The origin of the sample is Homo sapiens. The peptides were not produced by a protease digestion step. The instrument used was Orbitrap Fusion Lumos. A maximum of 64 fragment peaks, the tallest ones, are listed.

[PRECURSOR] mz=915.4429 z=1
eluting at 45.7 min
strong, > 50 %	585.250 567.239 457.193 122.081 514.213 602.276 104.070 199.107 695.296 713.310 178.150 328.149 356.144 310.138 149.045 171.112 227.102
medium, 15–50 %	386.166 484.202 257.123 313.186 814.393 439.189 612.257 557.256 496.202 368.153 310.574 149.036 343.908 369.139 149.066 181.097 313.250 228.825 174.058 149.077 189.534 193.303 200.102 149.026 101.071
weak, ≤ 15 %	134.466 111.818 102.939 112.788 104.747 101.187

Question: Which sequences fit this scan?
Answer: TPEEGAQAL (confidence 99%)

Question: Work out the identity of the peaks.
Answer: 585.250 = b6 | 567.239 = b6-H2O | 457.193 = b4 | 514.213 = b5 | 199.107 = b2 | 695.296 = b7-H2O | 713.310 = b7 | 328.149 = b3 | 356.144 = int(PEE) | 171.112 = a2 | 386.166 = int(EGAQ) | 484.202 = int(PEEGA) | 257.123 = int(GAQ) | 313.186 = y3-H2O | 814.393 = y8 | 612.257 = int(PEEGAQ) | 557.256 = a6 | 496.202 = b5-H2O | 101.071 = imm Q

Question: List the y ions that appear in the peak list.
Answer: y8.